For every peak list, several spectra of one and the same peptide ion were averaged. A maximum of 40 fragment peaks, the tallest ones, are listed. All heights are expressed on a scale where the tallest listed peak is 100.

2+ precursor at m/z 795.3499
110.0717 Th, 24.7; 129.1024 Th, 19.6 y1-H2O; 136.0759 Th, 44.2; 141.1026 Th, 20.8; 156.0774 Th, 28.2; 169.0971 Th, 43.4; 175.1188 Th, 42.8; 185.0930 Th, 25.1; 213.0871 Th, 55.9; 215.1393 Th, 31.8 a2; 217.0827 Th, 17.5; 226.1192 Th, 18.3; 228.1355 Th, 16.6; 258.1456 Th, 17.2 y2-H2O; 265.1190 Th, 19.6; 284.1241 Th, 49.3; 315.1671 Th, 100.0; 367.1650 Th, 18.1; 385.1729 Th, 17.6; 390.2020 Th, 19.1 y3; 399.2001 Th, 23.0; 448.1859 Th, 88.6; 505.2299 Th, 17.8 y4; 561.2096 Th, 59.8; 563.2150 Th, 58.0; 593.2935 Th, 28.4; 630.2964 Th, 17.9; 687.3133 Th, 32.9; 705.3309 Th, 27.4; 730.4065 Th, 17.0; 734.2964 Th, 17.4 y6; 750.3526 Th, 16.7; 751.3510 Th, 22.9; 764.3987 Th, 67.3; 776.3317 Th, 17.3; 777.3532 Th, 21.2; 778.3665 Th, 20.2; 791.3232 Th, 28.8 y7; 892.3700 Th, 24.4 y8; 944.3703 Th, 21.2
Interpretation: LEPDATATGNN[+0.9840]DNEK (0.65); or LEPDATATGN[+0.9840]NDNEK (0.25)
Taxon: Escherichia coli

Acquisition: The biological source of the sample is Escherichia coli. The fragmentation method was HCD.